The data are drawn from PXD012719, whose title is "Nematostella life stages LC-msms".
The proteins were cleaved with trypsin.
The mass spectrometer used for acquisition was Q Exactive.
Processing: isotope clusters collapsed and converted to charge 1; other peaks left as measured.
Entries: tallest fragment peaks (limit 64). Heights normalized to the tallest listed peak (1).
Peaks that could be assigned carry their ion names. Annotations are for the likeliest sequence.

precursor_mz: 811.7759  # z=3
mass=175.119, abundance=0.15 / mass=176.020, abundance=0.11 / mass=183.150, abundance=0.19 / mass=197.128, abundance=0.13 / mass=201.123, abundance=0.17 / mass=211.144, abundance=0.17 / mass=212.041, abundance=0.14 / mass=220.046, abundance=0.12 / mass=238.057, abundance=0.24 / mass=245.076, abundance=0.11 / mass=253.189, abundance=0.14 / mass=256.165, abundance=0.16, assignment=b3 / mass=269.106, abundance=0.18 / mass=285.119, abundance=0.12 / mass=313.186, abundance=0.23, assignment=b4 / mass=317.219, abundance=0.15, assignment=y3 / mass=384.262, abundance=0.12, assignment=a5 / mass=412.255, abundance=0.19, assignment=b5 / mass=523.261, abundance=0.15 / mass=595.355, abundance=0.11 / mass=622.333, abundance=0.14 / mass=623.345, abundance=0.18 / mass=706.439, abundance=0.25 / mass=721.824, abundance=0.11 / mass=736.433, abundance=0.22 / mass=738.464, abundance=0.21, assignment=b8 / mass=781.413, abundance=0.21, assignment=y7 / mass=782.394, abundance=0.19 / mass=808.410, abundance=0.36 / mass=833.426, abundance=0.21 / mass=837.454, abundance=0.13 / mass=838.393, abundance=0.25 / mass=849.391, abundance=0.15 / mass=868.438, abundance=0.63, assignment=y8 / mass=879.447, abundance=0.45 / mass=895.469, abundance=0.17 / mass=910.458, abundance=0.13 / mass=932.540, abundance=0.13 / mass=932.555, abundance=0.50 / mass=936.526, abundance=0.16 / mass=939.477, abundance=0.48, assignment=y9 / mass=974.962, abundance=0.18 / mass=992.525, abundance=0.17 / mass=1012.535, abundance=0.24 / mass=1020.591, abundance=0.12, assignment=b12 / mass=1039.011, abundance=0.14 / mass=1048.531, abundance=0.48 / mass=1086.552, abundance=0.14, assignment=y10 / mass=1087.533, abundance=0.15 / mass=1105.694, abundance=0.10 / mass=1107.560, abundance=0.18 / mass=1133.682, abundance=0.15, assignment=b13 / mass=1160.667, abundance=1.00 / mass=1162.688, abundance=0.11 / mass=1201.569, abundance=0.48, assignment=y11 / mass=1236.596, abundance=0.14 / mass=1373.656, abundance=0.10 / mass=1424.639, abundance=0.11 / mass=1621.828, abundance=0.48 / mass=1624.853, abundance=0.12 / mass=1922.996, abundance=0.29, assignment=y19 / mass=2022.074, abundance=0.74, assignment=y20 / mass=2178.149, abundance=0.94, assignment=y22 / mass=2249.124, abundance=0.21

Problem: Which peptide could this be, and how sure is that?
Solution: GVVGVVARPAGGIVDFASSTFEGIK, 99%

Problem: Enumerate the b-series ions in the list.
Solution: b3, b4, b5, b8, b12 and b13.

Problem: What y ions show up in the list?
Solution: y3, y7, y8, y9, y10, y11, y19, y20 and y22.